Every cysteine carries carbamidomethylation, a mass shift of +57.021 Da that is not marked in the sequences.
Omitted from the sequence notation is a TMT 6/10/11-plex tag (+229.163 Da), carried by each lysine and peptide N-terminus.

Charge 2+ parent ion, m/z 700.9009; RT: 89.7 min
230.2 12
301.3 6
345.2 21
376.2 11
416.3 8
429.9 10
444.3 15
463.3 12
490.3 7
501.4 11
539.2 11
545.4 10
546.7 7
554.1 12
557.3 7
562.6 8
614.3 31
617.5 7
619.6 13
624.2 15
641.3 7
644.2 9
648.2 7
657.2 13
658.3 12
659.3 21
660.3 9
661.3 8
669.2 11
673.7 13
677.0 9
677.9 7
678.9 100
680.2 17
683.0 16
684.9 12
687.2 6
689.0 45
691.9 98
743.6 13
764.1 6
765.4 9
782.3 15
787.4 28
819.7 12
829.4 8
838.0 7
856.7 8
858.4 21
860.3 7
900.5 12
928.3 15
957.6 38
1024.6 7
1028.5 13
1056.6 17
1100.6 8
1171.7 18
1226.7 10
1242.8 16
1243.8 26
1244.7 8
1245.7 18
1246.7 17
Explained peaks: b1 345.2, a2 416.3, y4 or b2 444.3, b3 545.4, y6 614.3, b4-NH3 641.3, precursor-H2O^2+ 691.9, b5 787.4, y8 856.7, b6 858.4, y9 957.6, b8 1028.5, y10 1056.6, b10 1226.7
Ranked matches: {"DVTLQ(deam)AVATPR": 0.98}
Calculated monoisotopic mass: 1399.7874 Da
Mass error: -0.1 ppm
Bond coverage: 7 of 10
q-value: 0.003
Observed mass: 1399.787 Da

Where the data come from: Species of origin: Paratrimastix pyriformis. Recorded for this sample: material: cells; tmt channels: differential centrifugation subcellular fractions (LOPIT). Proteolysis: trypsin. Instrument: Orbitrap Fusion, CID. MS2 resolution: low (0.5 m/z tolerance).